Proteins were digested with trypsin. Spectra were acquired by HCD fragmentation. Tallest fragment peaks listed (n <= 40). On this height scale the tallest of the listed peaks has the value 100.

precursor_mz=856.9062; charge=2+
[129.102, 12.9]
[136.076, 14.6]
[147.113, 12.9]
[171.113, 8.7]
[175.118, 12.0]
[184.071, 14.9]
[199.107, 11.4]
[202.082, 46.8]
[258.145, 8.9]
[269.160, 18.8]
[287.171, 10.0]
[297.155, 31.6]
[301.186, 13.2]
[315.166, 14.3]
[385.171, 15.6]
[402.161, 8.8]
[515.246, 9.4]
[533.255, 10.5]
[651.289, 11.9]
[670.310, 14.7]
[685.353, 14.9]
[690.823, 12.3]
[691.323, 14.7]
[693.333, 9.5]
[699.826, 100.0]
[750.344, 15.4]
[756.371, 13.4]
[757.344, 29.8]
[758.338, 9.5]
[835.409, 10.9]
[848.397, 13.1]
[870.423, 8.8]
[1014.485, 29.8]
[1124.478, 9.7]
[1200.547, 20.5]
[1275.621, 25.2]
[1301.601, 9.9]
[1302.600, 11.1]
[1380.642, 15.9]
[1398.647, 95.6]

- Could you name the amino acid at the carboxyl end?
  K, lysine.

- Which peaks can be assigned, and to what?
  147.11 = y1, 533.26 = y4, 670.31 = y5, 757.34 = y6, 870.42 = y7, 1014.49 = y9, 1200.55 = y11, 1301.60 = y12, 1398.65 = y13, 699.83 = y13++, 756.37 = y14++, 202.08 = b2, 315.17 = b3, 129.10 = y1-H2O, 258.15 = y2-NH3, 515.25 = y4-H2O, 1380.64 = y13-H2O, 690.82 = y13-H2O++, 184.07 = b2-H2O, 297.16 = b3-H2O, 287.17 = a3, 848.40 = prec-NH3++, 171.11 = int. PT-CO, 199.11 = int. PT, 385.17 = int. PTGE, 691.32 = y13-H2O++ iso1, 1302.60 = y12 iso1

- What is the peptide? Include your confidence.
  {"[+43.0058]-ASLPTGEGSISHEEQK": "high"}

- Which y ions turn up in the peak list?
  y1, y4, y5, y6, y7, y9, y11, y12, y13 and y14.

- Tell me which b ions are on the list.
  b2 and b3.

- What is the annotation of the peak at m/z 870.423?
  The peak at m/z 870.423 is the ion y7, which here means the last 7 residues (ISHEEQK), charge 1+.

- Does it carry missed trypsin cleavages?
  No.